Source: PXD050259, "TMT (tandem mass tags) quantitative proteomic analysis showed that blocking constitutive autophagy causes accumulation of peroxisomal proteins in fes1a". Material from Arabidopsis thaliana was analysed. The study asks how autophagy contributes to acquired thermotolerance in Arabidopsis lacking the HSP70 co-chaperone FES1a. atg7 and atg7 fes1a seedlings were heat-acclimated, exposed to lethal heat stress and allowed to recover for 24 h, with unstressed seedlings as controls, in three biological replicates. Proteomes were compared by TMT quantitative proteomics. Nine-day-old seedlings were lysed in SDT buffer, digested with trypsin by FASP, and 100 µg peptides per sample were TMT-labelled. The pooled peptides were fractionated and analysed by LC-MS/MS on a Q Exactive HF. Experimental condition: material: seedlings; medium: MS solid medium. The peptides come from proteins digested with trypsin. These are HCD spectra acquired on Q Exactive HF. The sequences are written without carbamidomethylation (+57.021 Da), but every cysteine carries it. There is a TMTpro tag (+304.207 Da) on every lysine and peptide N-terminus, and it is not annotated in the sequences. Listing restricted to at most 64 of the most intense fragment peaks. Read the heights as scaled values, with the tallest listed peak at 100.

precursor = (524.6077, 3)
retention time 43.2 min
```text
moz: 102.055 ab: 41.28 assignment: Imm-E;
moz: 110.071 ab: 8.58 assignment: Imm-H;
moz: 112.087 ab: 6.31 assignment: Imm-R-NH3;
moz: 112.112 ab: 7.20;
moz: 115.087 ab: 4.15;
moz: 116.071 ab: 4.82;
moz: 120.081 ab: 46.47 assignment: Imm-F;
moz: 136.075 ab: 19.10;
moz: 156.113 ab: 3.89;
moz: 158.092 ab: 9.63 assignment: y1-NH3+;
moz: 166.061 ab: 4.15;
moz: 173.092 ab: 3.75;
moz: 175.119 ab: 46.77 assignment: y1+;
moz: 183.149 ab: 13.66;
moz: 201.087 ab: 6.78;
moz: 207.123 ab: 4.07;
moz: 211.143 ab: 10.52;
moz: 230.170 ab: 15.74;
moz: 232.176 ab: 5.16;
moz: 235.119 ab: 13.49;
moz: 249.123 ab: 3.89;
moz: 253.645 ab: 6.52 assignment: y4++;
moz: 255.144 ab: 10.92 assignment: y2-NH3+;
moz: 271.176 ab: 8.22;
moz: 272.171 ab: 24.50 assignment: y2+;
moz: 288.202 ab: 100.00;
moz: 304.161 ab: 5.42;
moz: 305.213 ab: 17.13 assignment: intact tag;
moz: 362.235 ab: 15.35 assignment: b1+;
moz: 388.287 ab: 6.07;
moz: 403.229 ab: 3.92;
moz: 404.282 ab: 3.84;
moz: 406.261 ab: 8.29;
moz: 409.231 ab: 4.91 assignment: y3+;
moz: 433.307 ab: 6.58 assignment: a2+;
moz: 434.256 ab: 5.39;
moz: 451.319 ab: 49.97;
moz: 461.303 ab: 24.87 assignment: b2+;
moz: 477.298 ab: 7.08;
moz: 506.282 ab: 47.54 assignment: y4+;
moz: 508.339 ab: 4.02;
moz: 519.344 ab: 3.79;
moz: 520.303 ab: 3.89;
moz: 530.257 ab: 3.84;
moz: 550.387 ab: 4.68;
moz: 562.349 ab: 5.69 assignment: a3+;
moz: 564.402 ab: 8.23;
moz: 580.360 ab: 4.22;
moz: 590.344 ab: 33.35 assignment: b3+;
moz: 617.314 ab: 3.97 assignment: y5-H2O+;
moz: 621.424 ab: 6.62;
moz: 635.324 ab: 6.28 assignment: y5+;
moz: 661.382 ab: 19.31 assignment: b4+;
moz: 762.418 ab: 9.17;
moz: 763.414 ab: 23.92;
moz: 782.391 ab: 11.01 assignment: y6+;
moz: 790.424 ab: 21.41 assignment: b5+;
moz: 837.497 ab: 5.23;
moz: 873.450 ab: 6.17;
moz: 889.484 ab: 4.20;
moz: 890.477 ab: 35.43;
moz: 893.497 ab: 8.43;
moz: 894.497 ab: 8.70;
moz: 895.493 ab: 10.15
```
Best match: GVEAEFEPHPR
Confidence: near certain
Could also be: none in contention
Chemical formula: C64[13C]7H107N17[15N]2O21
Theoretical neutral mass: 1570.8064 Da
Explained intensity: 47%
Bond coverage: 10 of 10
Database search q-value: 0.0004